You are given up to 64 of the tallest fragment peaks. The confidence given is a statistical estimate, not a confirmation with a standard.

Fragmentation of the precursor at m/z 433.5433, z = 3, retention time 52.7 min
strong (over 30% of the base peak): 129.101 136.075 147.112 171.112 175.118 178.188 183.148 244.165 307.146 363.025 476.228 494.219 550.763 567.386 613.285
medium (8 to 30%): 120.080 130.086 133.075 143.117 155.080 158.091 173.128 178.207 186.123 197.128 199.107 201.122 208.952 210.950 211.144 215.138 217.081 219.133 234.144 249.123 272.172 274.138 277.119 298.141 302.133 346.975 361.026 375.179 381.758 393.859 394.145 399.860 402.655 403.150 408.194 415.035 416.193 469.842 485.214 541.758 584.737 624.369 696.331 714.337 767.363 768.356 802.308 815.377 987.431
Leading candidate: TPLGDTTHTCPR, 0.99
Precursor error: -0.3 ppm; Protein match: Immunoglobulin heavy constant gamma 3 (IGHG3, P01860)
Matched peaks: y1 = 175.118; y2 = 272.172; y3 = 375.179; y4 = 476.228; y5 = 613.285; y5^2 = 307.146; y6 = 714.337; y7 = 815.377; y7^2 = 408.194; y9 = 987.431; y9^2 = 494.219; y10^2 = 550.763; y11^3 = 399.860; b2 = 199.107; y1-NH3 = 158.091; y5-H2O^2 = 298.141; y6-H2O = 696.331; y9-H2O^2 = 485.214; y10-H2O^2 = 541.758; a2 = 171.112

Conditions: The sample was sourced from Homo sapiens. Conditions of this sample: material: hemodialysis membrane eluate; clinical group: end stage renal disease; treatment: hemodialysis; extract: chaotropic buffer elution; method: Orbitrap Fusion Lumos. For digestion, trypsin was used. For these spectra the fragmentation method was HCD.